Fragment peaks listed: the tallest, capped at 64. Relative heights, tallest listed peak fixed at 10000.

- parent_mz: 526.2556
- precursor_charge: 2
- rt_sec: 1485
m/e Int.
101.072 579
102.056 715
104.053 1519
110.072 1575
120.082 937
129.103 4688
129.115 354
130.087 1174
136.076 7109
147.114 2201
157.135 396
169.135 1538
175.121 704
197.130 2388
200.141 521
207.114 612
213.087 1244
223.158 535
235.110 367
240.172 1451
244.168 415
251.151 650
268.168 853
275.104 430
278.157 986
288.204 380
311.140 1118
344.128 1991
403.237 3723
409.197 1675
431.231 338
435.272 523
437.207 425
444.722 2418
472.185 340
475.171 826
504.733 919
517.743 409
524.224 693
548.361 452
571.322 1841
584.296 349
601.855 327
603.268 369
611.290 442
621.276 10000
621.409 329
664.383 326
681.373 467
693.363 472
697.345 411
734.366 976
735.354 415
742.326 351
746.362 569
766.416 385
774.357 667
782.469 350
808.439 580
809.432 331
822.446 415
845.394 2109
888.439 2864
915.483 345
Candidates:
- YAT(-18.01)LPDMMK - 90%
Theoretical neutral mass: 1050.4878 Da | Explained intensity: 70% | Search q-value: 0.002 | Protein match: Electron transfer flavoprotein small subunit (DEACI_2541, A0A8S0WZA0) | Organism: Acididesulfobacillus acetoxydans | Neutral mass: 1050.497 Da | Order not shown by the fragments: none
Interpreted peaks: {"147.114": "y1", "278.157": "y2", "409.197": "y3", "524.224": "y4", "621.276": "y5", "311.140": "y5^2", "734.366": "y6", "888.439": "y8", "444.722": "y8^2", "235.110": "b2", "431.231": "b4", "774.357": "b7", "129.103": "y1-H2O", "130.087": "y1-NH3", "603.268": "y5-H2O", "207.114": "a2", "403.237": "a4", "746.362": "a7", "517.743": "p-NH3^2", "169.135": "int. T(-18.01)L-CO", "197.130": "int. T(-18.01)L", "213.087": "int. PD", "268.168": "int. AT(-18.01)L", "344.128": "int. PDM", "475.171": "int. PDMM", "104.053": "imm(M)", "136.076": "imm(Y)"}

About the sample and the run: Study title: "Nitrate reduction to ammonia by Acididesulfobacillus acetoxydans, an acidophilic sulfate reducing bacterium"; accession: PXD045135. This sample is of Acididesulfobacillus acetoxydans origin. Protein digestion was performed with trypsin. Fragmentation: HCD; instrument: Orbitrap Exploris 480.